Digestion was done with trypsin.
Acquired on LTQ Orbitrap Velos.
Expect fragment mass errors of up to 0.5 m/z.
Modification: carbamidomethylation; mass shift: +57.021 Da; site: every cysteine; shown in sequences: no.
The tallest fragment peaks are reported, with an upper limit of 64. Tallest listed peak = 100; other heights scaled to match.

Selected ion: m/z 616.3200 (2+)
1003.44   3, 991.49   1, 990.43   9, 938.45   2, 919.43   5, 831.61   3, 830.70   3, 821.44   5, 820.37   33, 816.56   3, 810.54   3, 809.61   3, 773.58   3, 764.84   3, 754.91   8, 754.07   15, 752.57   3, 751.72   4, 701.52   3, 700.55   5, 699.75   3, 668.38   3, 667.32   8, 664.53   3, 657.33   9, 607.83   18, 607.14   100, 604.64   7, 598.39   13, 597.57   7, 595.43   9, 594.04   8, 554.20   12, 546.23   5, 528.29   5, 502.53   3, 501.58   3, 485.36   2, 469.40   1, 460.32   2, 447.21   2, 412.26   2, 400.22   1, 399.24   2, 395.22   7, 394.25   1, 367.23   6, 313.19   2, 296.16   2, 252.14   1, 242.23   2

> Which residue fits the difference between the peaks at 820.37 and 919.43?
The spacing of 99.06 matches valine (V), whose residue mass is 99.07.

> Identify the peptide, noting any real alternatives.
* QLAVYEEFAR(+6), fairly confident

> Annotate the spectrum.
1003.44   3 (none), 991.49   1 (y8 isotope), 990.43   9 (y8), 938.45   2 (none), 919.43   5 (y7), 831.61   3 (none), 830.70   3 (none), 821.44   5 (y6 isotope), 820.37   33 (y6), 816.56   3 (none), 810.54   3 (none), 809.61   3 (none), 773.58   3 (none), 764.84   3 (none), 754.91   8 (none), 754.07   15 (none), 752.57   3 (none), 751.72   4 (none), 701.52   3 (none), 700.55   5 (none), 699.75   3 (none), 668.38   3 (none), 667.32   8 (none), 664.53   3 (none), 657.33   9 (y5), 607.83   18 (none), 607.14   100 (p-H2O++), 604.64   7 (none), 598.39   13 (none), 597.57   7 (none), 595.43   9 (none), 594.04   8 (none), 554.20   12 (none), 546.23   5 (none), 528.29   5 (y4), 502.53   3 (none), 501.58   3 (none), 485.36   2 (none), 469.40   1 (none), 460.32   2 (none), 447.21   2 (none), 412.26   2 (b4), 400.22   1 (none), 399.24   2 (y3), 395.22   7 (b4-NH3), 394.25   1 (b4-H2O), 367.23   6 (none), 313.19   2 (b3), 296.16   2 (b3-NH3), 252.14   1 (y2), 242.23   2 (b2)

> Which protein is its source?
CCR4-NOT transcription complex subunit 1 (CNOT1, A5YKK6), residues 1568 to 1577.

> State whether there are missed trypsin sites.
None present.

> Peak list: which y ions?
y2, y3, y4, y5, y6, y7 and y8.

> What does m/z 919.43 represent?
The peak at m/z 919.43 is assigned to y7, which represents the last 7 residues (VYEEFAR), charge 1+.